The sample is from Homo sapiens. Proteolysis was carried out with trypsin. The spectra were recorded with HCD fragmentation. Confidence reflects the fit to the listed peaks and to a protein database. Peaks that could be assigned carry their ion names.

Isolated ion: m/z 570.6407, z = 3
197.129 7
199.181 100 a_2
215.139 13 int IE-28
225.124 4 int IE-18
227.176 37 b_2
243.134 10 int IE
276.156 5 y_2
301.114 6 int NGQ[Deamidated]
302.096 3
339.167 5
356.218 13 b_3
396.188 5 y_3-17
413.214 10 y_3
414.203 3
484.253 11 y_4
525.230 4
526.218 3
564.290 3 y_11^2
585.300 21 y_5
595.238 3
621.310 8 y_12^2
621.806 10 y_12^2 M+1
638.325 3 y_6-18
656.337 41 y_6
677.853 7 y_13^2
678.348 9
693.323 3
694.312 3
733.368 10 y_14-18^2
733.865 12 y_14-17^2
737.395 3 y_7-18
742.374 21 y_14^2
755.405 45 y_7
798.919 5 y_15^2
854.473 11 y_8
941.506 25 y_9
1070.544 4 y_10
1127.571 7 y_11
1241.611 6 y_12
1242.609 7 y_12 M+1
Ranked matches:
1. IIEINGQ[Deamidated]SVVATAHEK	0.99
PTMs: deamidation on Q7 | Molecular formula: C74H124N20O26 | Matched intensity: 92% | Bonds covered: 14 of 15 | Protein: Amyloid-beta A4 precursor protein-binding family A member 2 (APBA2, Q99767) | Residues: 700-715 | Neutral mass: 1708.900 Da